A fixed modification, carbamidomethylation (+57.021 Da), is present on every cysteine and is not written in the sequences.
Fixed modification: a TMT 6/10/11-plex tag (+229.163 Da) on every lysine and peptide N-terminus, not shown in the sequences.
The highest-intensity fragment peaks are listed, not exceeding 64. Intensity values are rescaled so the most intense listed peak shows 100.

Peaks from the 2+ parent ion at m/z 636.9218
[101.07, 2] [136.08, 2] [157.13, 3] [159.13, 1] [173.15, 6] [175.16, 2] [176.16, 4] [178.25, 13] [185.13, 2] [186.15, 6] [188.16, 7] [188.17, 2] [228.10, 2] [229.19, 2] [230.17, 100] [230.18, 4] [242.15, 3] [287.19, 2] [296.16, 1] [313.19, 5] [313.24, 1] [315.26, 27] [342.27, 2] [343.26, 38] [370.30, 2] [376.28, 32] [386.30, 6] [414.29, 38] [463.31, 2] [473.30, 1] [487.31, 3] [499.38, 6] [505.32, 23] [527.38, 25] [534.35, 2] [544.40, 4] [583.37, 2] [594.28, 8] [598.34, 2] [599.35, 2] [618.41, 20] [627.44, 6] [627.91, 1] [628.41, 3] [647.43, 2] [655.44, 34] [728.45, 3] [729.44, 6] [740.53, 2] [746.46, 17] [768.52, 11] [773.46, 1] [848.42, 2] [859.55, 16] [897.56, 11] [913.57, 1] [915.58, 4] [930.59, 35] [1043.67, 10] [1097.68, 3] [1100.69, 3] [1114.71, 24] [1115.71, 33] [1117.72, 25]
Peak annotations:
376.28,y1
505.32,y2
618.41,y3
746.46,y4
859.55,y5
930.59,y6
343.26,b1
414.29,b2
527.38,b3
655.44,b4
768.52,b5
897.56,b6
487.31,y2-18
728.45,y4-18
729.44,y4-17
913.57,y6-17
315.26,a1
386.30,a2
499.38,a3
627.44,a4
740.53,a5
627.91,parent-18(2+)
628.41,parent-17(2+)
157.13,AL-28 internal
185.13,AL internal
242.15,LQ internal
313.19,ALQ internal
101.07,immonium Q
230.17,whole tag
Candidate peptides:
1. IALQIEK (0.99)
Modifications: only the fixed ones
Molecular formula: C53[13C]8H107N11[15N]2O15
Theoretical neutral mass: 1271.8219 Da
Precursor error: +5.6 ppm
Matched intensity: 72%
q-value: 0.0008
Species: Desulfitobacterium hafniense
Residues the ladder does not order: none

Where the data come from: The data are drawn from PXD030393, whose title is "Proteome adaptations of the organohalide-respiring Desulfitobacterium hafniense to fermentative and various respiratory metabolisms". Species sampled: Desulfitobacterium hafniense DCB-2. Sample conditions: strain: DCB-2; material: cells; extract: OFF-Gel peptide fraction; fraction: 06. Proteolytic enzyme: trypsin. Mass spectrometer: Orbitrap Fusion Lumos. Fragmentation method: HCD.